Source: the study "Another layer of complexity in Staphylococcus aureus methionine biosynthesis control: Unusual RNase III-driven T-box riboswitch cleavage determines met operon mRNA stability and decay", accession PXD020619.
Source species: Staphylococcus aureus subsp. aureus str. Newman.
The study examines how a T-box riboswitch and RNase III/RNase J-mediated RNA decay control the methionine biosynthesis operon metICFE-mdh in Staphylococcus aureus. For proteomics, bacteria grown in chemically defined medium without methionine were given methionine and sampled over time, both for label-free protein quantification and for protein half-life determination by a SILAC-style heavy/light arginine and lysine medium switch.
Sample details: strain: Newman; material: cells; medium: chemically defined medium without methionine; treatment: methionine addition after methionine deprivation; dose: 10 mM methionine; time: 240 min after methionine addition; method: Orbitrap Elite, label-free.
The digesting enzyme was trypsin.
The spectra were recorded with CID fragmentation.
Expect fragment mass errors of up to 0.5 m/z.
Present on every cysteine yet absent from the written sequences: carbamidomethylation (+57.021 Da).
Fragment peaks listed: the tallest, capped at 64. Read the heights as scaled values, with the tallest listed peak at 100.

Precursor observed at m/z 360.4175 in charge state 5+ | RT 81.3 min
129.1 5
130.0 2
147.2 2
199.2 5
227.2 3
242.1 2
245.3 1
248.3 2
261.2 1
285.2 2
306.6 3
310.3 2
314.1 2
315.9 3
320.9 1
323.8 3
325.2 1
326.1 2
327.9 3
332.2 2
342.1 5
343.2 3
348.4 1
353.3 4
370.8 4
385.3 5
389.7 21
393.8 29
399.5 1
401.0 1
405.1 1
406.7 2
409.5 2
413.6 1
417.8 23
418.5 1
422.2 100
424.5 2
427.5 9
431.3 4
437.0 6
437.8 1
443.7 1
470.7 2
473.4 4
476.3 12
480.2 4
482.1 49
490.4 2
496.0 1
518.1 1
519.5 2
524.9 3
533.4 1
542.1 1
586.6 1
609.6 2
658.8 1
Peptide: LIKPELNHLIHELTK (prob. 99%)
Modifications: none
Error: -0.1 ppm
Cleavages seen: 4 of 14
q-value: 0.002
Taxon: Staphylococcus aureus
Assigned peaks: 129.1 [y1-H2O+], 199.2 [a2+], 227.2 [b2+], 427.5 [y7++], 476.3 [y12-H2O+++ or y12-NH3+++], 482.1 [y12+++], 490.4 [y4+]